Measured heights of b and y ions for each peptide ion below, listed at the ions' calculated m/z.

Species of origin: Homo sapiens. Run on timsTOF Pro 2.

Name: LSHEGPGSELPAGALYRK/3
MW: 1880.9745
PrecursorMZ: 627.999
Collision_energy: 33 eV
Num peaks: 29
338.182 14 b3
339.664 24 b7²⁺
354.214 30 y6²⁺
389.732 38 y7²⁺
438.259 64 y8²⁺
447.701 77 b9²⁺
466.277 14 y3
467.225 27 b4
494.801 38 y9²⁺
504.243 8 b10²⁺
524.246 33 b5
552.770 26 b11²⁺
579.361 21 y4
650.398 27 y5
678.321 16 b7
679.875 30 y13²⁺
707.420 64 y6
708.386 11 y14²⁺
765.353 33 b8
772.907 35 y15²⁺
778.457 31 y7
841.436 25 y16²⁺
868.442 8 b17²⁺
875.510 100 y8
884.952 26 y17²⁺
894.395 46 b9
988.594 13 y9
1007.479 69 b10
1117.636 25 y10

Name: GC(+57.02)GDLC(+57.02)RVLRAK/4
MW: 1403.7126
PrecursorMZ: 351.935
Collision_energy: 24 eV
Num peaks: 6
374.251 63 y3
451.771 60 y7²⁺
487.335 18 y4
508.313 100 y8²⁺
565.827 74 y9²⁺
594.338 66 y10²⁺

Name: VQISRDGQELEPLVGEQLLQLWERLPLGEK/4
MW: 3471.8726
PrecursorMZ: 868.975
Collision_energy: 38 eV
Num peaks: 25
333.177 61 y3
442.733 51 b8²⁺
446.261 46 y4
471.274 62 y8²⁺
507.254 100 b9²⁺
543.314 39 y5
563.796 80 b10²⁺
628.318 92 b11²⁺
676.844 47 b12²⁺
741.427 43 y12²⁺
756.400 59 b7
782.920 38 b14²⁺
861.999 46 y14²⁺
884.458 56 b8
926.520 76 y15²⁺
955.031 70 y16²⁺
996.523 20 b18²⁺
1004.565 36 y17²⁺
1013.501 55 b9
1061.107 21 y18²⁺
1109.633 70 y19²⁺
1127.621 12 y9
1174.155 34 y20²⁺
1230.697 83 y21²⁺
1255.628 56 b11

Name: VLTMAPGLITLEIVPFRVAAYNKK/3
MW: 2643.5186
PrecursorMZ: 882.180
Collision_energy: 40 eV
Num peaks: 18
213.160 51 b2
312.179 44 y5²⁺
314.207 57 b3
389.251 41 y3
445.248 67 b4
516.285 72 b5
552.314 32 y4
597.343 38 y10²⁺
670.359 42 b7
783.443 10 b8
824.483 100 y14²⁺
1016.601 23 y18²⁺
1065.128 64 y19²⁺
1100.646 47 y20²⁺
1166.167 6 y21²⁺
1185.666 43 b22²⁺
1193.679 38 y10
1216.690 73 y22²⁺